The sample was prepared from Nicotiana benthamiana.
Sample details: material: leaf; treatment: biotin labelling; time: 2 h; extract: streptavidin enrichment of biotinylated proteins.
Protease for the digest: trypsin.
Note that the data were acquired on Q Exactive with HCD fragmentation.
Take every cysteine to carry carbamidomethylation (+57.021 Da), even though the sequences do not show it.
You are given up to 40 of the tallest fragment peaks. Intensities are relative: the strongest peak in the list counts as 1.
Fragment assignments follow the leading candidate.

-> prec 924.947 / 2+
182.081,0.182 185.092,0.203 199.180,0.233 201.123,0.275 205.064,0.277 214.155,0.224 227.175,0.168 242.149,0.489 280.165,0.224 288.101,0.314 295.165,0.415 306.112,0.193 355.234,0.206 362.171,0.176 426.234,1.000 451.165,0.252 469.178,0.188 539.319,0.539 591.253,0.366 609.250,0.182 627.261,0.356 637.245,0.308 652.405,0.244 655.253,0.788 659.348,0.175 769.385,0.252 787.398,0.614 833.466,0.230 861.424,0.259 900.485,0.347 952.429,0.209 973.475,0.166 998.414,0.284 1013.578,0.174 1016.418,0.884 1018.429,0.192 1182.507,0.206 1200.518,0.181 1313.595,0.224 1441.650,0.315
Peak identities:
y1: 182.08
y2: 295.17
y7: 833.47
b2: 205.06
b3: 306.11
b4: 469.18
b5: 655.25
b8: 1016.42
b10: 1200.52
b11: 1313.60
b12: 1441.65
b3-H2O: 288.10
b4-H2O: 451.17
b5-CH4SO: 591.25
b5-H2O: 637.25
b8-H2O: 998.41
b10-H2O: 1182.51
a5: 627.26
int PS: 185.09
int LL-CO: 199.18
int SI: 201.12
int IQ-CO: 214.16
int LL: 227.18
int IQ: 242.15
int IQL: 355.23
int PYT: 362.17
int PSIQ: 426.23
int PSIQL: 539.32
int PSIQLL: 652.41
Likeliest peptide: M[+15.9949]GTYWPYTPSIQLLY 0.99
Chemical formula: C89H125N17O24S | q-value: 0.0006 | Measured neutral mass: 1847.879 Da | Order not fixed by the main ion series: M1-G2, P6-T8, P9-S10